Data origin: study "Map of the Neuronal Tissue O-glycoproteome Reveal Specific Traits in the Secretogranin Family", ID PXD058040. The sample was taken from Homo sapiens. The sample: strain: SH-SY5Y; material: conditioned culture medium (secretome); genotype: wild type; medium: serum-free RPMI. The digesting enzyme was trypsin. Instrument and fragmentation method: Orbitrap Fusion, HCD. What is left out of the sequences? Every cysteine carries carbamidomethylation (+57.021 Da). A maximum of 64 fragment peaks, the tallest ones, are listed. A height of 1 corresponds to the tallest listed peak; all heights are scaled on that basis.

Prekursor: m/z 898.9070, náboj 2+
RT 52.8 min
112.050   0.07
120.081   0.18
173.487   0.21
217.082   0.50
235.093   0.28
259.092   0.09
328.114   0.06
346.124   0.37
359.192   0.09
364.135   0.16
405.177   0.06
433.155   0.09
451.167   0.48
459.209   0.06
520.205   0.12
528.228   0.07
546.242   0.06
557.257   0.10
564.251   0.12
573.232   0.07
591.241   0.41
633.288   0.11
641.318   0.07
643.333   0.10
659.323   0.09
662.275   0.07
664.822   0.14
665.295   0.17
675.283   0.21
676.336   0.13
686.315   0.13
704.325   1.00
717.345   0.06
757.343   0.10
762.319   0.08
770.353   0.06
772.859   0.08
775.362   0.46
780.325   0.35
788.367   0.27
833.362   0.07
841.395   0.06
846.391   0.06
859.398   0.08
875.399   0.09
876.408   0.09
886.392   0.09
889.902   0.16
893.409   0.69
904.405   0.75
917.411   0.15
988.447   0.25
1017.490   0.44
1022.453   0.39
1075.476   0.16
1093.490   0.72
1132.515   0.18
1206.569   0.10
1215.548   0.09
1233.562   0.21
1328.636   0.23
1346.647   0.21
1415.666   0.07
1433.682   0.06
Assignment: AAFDDAIAELDTLSEES
Confidence in the match: 99%
PTMs: none
Monoisotopic mass: 1795.8000 Da
Precursor mass error: -0.3 ppm
Matched intensity: 78%
Cleavages seen: 12 of 16
Organism: Homo sapiens
Order not shown by the fragments: A1-D4, E16-S17
Identified fragments: 704.325 -> b(7), 904.405 -> b(9), 1093.490 -> y(10), 893.409 -> y(8), 217.082 -> y(2)-H2O, 451.167 -> y(4), 775.362 -> b(8), 1017.490 -> b(10), 591.241 -> b(6), 1022.453 -> y(9), 346.124 -> y(3)-H2O, 780.325 -> y(7), 235.093 -> y(2), 1328.636 -> b(13)-H2O, 1233.562 -> b(12), 1346.647 -> b(13), 120.081 -> imm F, 1132.515 -> b(11), 665.295 -> y(6), 1075.476 -> y(10)-H2O, 364.135 -> y(3), 889.902 -> precursor-H2O^2+, 686.315 -> b(7)-H2O, 564.251 -> y(5), 520.205 -> b(5), 1206.569 -> y(11), 876.408 -> a(9), 886.392 -> b(9)-H2O, 433.155 -> y(4)-H2O, 259.092 -> EE internal, 1215.548 -> b(12)-H2O, 875.399 -> y(8)-H2O, 762.319 -> y(7)-H2O, 1415.666 -> b(14)-H2O, 573.232 -> b(6)-H2O, 546.242 -> y(5)-H2O, 1433.682 -> b(14), 459.209 -> ELDT internal, 405.177 -> b(4)